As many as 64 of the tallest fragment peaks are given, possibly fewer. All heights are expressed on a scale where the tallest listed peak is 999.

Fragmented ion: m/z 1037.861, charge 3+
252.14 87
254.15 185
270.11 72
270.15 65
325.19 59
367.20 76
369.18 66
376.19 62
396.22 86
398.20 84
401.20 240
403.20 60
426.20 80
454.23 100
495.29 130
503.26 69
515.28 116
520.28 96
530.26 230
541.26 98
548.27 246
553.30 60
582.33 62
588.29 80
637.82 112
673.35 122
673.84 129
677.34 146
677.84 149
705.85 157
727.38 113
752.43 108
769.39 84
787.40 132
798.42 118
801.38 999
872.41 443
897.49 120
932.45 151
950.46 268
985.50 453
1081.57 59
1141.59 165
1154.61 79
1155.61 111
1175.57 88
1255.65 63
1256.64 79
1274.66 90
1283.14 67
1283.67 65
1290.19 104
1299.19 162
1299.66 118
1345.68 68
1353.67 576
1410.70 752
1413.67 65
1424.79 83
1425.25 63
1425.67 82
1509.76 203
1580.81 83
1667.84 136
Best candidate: ATVEFPAAYPGAVAVSAVGPDGVLAPYSSYGK
How sure: high
Modified residues: none | Molecular formula: C144H215N33O44 | Calculated mass: 3110.5601 Da | Protein's organism: Myxococcus xanthus
Labelled peaks:
- b3-H2O, 254.15
- internal GPD, 270.11
- internal PGAV, 325.19
- y3, 367.20
- internal VGPD, 369.18
- internal VEF, 376.19
- internal PGAVA, 396.22
- b4, 401.20
- internal PAAY, 403.20
- y4, 454.23
- internal PGAVAV, 495.29
- a5, 520.28
- b5-H2O, 530.26
- y5, 541.26
- b5, 548.27
- internal PDGVLA, 553.30
- y13^2+, 677.34
- y13^2+ isotope, 677.84
- y14^2+, 705.85
- b8-H2O, 769.39
- b8, 787.40
- y7, 801.38
- y8, 872.41
- b9-H2O, 932.45
- b9, 950.46
- y9, 985.50
- y23^2+, 1081.57
- y11, 1141.59
- b12, 1175.57
- b13, 1274.66
- b14, 1345.68
- y13, 1353.67
- y14, 1410.70
- y15, 1509.76
- y16, 1580.81
- y17, 1667.84

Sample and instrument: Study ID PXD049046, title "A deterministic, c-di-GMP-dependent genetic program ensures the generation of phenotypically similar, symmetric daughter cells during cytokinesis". The sample material stems from Myxococcus xanthus. The digest was prepared with trypsin. Instrument: Orbitrap Exploris 480, HCD.